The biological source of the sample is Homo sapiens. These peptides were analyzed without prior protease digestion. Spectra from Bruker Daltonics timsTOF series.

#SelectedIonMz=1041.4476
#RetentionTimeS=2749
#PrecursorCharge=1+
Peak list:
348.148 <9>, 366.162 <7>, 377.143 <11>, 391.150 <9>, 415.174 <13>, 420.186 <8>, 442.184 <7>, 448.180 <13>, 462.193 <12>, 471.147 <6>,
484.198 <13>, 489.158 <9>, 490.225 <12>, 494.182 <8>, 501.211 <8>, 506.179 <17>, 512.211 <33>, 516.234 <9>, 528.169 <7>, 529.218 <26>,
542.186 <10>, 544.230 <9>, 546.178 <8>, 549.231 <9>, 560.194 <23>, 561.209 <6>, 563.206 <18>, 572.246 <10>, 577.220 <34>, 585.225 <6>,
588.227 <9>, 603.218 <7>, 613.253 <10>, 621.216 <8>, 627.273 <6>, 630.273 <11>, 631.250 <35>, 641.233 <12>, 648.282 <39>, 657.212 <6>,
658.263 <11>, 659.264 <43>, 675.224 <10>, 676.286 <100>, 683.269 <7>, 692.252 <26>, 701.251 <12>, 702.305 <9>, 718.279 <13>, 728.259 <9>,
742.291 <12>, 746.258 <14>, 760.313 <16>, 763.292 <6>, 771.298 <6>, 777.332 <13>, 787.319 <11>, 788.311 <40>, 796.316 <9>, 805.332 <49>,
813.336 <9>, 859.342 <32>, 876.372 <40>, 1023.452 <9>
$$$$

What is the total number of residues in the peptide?
Peptide length = 9 residues.

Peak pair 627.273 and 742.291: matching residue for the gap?
Gap: 115.018 | Match: aspartate (D) | Residue mass: 115.027

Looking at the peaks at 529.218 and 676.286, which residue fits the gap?
The gap comes to 147.068. The residue that fits is phenylalanine (F), residue mass 147.068.

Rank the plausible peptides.
DIADNFEAF (99%)

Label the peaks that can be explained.
  348.148 y3-18
  366.162 y3
  377.143 int(DNF)
  415.174 b4
  448.180 int(ADNF)
  462.193 int(NFEA)
  506.179 int(DNFE)
  529.218 b5
  627.273 y5
  648.282 a6
  658.263 b6-18
  659.264 b6-17
  676.286 b6
  742.291 y6
  777.332 a7
  787.319 b7-18
  788.311 b7-17
  796.316 y7-17
  805.332 b7
  813.336 y7
  859.342 b8-17
  876.372 b8
  1023.452 precursor-18